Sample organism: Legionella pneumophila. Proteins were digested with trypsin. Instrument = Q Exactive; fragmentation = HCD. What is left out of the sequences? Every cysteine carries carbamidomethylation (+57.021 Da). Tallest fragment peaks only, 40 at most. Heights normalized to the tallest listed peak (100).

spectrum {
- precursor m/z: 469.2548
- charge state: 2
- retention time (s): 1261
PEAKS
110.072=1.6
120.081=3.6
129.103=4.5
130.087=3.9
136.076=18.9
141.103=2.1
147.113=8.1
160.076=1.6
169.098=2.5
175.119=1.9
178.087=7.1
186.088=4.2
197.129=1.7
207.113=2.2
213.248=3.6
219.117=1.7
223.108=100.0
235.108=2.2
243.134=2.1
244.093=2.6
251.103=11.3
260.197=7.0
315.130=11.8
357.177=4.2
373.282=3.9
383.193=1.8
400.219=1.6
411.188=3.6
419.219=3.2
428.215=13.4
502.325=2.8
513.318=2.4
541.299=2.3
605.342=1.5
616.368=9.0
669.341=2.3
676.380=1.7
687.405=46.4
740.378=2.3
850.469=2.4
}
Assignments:
* 223.11 = a2
* 687.41 = y6
* 136.08 = Imm-Y
* 428.22 = internal ANEL
* 315.13 = internal ANE
* 251.10 = b2
* 616.37 = y5
* 147.11 = y1
* 260.20 = y2
* 129.10 = y1-18
* 357.18 = internal NEL
* 186.09 = internal AN
* 130.09 = y1-17
* 373.28 = y3
* 502.33 = y4
* 244.09 = internal NE
* 850.47 = y7
* 207.11 = internal YA-28
* 235.11 = internal YA
* 243.13 = internal EL
Proposed peptide: SYANELIK
How sure: 99%
Not ruled out: none in contention
PTMs: none; Calculated monoisotopic mass: 936.4916 Da; Intensity explained: 84%; Bonds covered: 7 of 7